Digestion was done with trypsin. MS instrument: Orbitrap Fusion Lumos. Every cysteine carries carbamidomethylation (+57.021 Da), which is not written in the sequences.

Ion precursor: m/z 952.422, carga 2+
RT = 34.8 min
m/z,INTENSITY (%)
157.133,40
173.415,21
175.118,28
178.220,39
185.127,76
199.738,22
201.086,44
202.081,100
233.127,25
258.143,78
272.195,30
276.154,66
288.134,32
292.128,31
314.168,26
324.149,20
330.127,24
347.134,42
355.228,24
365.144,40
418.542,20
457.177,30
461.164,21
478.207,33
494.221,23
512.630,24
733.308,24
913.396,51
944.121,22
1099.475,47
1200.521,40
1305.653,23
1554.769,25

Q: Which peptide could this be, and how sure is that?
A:
1) IAEENFTWYQQW[+31.9898]EK (90%)

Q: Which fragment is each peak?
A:
276.154 y2
494.221 y3
913.396 y6
1099.475 y7
1200.521 y8
185.127 b2
314.168 b3
258.143 y2-H2O
733.308 y5-NH3
157.133 a2
330.127 int AEE
478.207 int WYQ

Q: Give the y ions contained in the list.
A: y2, y3, y6, y7 and y8.

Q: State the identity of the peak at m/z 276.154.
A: Identity of m/z 276.154: y2 - the last 2 residues (EK), charge 1+.

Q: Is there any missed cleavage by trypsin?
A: No.

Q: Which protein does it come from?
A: Acetate--CoA ligase (Fjoh_2859, A5FFY2), residues 30 to 43.